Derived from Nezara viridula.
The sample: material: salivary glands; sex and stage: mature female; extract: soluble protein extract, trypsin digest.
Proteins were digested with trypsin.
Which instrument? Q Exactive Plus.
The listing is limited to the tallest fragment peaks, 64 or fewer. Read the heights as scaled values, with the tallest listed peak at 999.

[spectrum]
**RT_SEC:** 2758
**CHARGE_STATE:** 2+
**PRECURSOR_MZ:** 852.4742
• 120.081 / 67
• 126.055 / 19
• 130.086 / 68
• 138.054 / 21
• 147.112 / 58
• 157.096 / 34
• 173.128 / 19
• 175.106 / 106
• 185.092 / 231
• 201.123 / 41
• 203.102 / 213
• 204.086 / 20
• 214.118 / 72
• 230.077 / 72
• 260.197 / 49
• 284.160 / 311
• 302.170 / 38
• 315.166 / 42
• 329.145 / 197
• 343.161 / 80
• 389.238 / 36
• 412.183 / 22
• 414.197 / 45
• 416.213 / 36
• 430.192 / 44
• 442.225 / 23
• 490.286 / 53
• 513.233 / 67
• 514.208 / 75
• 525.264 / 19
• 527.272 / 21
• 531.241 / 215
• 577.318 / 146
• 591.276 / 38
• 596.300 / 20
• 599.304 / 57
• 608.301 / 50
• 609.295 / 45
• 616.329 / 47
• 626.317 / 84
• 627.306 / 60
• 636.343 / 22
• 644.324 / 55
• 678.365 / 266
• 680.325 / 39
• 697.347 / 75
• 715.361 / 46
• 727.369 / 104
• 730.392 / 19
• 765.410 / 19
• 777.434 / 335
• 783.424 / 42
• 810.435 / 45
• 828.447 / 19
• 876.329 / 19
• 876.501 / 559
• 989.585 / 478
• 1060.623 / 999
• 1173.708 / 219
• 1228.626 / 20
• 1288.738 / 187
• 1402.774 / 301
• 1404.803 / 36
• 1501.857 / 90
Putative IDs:
* TTVNDIAIVVTSTEIK (very strong)
PTMs: none; Formula: C74H130N18O27; Cleavages seen: 14 of 15; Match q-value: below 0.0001; Taxon: Nezara viridula; Measured neutral mass: 1702.934 Da
Ions assigned: 1060.623 -> y10, 876.501 -> y8, 989.585 -> y9, 777.434 -> y7, 284.160 -> b3-H2O, 1402.774 -> y13, 678.365 -> y6, 185.092 -> b2-H2O, 1173.708 -> y11, 531.241 -> b5, 203.102 -> b2, 329.145 -> internal-VND, 1288.738 -> y12, 577.318 -> y5, 175.106 -> a2, 1501.857 -> y14, 626.317 -> b6-H2O, 343.161 -> internal-NDI, 697.347 -> b7-H2O, 514.208 -> b5-NH3, 214.118 -> internal-VN, 230.077 -> internal-ND, 130.086 -> y1-NH3, 513.233 -> b5-H2O, 147.112 -> y1, 644.324 -> b6, 490.286 -> y4, 260.197 -> y2, 616.329 -> a6, 715.361 -> b7, 810.435 -> b8-H2O, 414.197 -> internal-NDIA, 430.192 -> internal-TVND, 315.166 -> internal-TVN, 201.123 -> internal-TV, 302.170 -> b3, 389.238 -> y3, 416.213 -> b4, 828.447 -> b8, 173.128 -> internal-TV-CO